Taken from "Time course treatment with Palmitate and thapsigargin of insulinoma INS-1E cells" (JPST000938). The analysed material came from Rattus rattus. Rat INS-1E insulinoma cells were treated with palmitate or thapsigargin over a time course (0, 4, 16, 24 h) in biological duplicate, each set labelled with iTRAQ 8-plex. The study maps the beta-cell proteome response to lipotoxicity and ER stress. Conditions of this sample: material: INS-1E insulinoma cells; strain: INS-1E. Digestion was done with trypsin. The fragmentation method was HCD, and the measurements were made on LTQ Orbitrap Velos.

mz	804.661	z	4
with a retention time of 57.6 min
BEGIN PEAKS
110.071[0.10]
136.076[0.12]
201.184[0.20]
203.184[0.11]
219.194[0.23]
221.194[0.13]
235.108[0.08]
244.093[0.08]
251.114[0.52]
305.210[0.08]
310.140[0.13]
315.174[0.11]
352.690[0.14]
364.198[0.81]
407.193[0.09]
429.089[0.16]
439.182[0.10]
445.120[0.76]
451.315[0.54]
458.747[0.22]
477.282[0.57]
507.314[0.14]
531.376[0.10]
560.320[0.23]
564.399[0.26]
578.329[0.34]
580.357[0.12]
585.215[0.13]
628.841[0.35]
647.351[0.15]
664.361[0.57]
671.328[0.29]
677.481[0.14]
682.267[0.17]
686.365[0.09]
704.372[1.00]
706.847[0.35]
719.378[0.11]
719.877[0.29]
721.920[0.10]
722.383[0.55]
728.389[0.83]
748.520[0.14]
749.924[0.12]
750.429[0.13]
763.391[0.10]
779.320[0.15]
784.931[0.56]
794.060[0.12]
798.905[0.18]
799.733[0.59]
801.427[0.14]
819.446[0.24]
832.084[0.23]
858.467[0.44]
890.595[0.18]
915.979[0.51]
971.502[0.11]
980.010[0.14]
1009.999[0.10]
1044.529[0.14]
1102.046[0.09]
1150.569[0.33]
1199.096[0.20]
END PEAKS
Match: (ac)-AHLLTSGPPPDEQDFIQAYEEVREK(itraq8) (high, 99%)
Elemental formula: C136[13C]7H219N36[15N]O47
Bonds covered: 18 of 24
From protein: Plectin (Plec, A0A0G2K5T2)
Residues: 2-26
Residues whose order the peaks leave open: A1-H2, S6-G7, Y19-R23
Fragment annotation: 110.071 is H immonium, 136.076 is Y immonium, 235.108 is internal AY, 244.093 is internal QD, 251.114 is b2, 305.210 is cleaved tag, 310.140 is internal PPD, 352.690 is b7-H2O^2, 364.198 is b3, 407.193 is internal PPPD, 439.182 is internal PPDE, 451.315 is y1, 458.747 is b9^2, 477.282 is b4, 560.320 is b5-H2O, 578.329 is b5, 580.357 is y2, 585.215 is internal PDEQD, 628.841 is y7^2, 647.351 is b6-H2O, 664.361 is y8^2, 682.267 is internal PPDEQD, 704.372 is b7-H2O, 719.378 is y9-H2O^2, 719.877 is y9-NH3^2, 722.383 is b7, 728.389 is y9^2, 784.931 is y10^2, 799.733 is y17^3, 801.427 is b8-H2O, 832.084 is y18^3, 858.467 is y11^2, 915.979 is y12^2, 980.010 is y13^2, 1044.529 is y14^2, 1102.046 is y15^2, 1150.569 is y16^2, 1199.096 is y17^2